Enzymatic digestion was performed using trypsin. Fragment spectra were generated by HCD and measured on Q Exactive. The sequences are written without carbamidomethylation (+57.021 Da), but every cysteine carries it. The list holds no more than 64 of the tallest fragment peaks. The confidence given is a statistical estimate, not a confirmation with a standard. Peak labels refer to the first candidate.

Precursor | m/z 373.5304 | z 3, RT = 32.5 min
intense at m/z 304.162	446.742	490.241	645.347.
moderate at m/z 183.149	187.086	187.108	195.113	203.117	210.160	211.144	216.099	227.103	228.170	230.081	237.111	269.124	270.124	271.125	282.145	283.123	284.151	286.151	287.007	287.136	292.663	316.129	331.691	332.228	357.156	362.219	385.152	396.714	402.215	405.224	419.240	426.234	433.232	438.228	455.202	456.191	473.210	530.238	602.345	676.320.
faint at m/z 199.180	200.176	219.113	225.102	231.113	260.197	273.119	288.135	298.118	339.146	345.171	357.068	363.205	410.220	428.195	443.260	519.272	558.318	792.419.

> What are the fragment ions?
* 304.162 = y2
* 490.241 = y3
* 676.320 = y4
* 228.170 = b2
* 443.260 = b4
* 286.151 = y2-H2O
* 287.136 = y2-NH3
* 473.210 = y3-NH3
* 237.111 = y3-NH3^2
* 210.160 = b2-H2O
* 211.144 = b2-NH3
* 426.234 = b4-NH3
* 200.176 = a2

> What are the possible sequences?
KVSQWWER, firm, 98%

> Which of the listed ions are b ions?
b2 and b4.

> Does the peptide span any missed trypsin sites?
1 skipped, after K1.